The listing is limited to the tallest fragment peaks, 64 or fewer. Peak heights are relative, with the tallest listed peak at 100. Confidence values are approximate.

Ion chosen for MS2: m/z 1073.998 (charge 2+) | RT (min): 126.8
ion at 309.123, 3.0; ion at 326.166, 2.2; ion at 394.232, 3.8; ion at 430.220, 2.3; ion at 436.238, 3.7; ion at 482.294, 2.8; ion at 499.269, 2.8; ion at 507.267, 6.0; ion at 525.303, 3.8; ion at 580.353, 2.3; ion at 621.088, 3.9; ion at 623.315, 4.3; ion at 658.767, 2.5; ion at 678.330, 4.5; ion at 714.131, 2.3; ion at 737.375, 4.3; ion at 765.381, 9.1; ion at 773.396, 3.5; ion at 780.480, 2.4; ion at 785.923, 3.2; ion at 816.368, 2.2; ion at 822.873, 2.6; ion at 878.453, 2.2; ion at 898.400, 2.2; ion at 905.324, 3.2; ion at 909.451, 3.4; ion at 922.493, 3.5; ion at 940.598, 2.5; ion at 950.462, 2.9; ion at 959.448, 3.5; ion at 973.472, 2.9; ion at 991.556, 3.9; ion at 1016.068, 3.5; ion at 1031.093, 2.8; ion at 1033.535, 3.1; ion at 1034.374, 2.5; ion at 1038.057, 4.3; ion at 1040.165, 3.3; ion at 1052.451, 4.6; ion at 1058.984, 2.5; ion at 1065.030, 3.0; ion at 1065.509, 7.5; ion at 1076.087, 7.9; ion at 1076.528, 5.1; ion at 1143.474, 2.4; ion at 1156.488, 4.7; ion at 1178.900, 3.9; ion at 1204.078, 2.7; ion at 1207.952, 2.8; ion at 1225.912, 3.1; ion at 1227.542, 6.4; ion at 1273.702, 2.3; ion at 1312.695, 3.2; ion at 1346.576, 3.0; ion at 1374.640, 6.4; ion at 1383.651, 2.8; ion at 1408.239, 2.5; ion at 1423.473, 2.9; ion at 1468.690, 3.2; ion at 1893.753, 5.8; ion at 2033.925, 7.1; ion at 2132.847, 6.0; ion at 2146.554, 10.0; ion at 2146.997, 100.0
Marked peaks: [(2146.997, "p"), (1065.509, "p-17^2+"), (1227.542, "y12"), (507.267, "y5"), (1156.488, "y11"), (678.330, "y7"), (525.303, "b6-18"), (436.238, "y4"), (959.448, "y18^2+"), (773.396, "b8"), (950.462, "y18-18^2+"), (878.453, "y9")]
Interpretation: AGTLSITEFADM(+31.99)LSGNAGGFR (low, 40%); something else (low, 60%)
Precursor neutral mass: 2145.981 Da

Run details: Taxon: Homo sapiens. Sample conditions: material: esophageal biopsy. Proteins were subjected to digestion with trypsin. Instrument for these spectra: timsTOF Pro 2.